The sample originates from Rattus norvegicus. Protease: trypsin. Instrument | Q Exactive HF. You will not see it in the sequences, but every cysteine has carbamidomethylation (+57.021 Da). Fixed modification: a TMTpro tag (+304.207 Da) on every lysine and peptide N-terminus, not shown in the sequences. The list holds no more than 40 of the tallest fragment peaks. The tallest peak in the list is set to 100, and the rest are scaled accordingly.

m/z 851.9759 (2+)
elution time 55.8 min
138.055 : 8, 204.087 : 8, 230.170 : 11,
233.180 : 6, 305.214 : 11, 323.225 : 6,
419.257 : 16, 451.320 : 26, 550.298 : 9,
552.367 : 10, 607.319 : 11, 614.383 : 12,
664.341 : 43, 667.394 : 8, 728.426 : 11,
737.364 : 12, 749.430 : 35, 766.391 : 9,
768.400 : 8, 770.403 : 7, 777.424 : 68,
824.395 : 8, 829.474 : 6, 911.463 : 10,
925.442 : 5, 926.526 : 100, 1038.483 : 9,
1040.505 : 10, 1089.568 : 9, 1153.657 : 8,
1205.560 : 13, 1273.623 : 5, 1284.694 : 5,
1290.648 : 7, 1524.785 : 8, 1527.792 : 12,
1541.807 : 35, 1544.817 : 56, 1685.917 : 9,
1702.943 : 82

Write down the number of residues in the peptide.
A total of 10 residues.

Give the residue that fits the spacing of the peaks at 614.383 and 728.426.
Subtraction gives 114.043, which matches the residue mass of asparagine (N) (114.043).

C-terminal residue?
Residue: lysine (K).

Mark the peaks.
305.214 is cleaved tag | 419.257 is b1 | 451.320 is y1 | 550.298 is b2 | 607.319 is b3 | 614.383 is y2 | 664.341 is b4 | 728.426 is y3 | 749.430 is a5 | 777.424 is b5 | 829.474 is y4 | 926.526 is y5 | 1089.568 is b8 | 1153.657 is y8 | 1284.694 is y9 | 1702.943 is prec

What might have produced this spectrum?
NMGGIPTNYK
How sure: 0.99

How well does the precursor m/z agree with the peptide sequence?
Expected m/z 851.9757; deviation +0.2 ppm.